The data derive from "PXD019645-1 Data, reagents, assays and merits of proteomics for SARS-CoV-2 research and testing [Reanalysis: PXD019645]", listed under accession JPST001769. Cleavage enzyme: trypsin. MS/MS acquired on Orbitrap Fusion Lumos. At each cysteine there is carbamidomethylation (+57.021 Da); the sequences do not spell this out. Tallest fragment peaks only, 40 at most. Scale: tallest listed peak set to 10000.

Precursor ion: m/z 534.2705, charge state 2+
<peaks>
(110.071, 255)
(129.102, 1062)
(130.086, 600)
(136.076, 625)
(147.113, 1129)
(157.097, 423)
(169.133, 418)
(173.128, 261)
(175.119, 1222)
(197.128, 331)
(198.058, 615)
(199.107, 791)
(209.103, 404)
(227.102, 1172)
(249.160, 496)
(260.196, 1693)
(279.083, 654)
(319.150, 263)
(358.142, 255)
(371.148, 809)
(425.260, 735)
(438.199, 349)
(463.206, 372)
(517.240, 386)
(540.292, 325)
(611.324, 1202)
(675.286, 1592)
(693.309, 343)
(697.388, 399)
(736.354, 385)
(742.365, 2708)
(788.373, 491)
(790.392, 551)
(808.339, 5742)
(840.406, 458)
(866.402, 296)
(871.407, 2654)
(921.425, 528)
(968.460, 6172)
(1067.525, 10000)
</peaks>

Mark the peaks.
110.071 (imm. H); 169.133 (a2); 175.119 (y1); 197.128 (b2); 358.142 (int. PEM); 425.260 (y3); 540.292 (y4); 611.324 (y5); 742.365 (y6); 871.407 (y7); 968.460 (y8); 1067.525 (parent)

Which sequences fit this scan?
VPEMADLHR, 0.99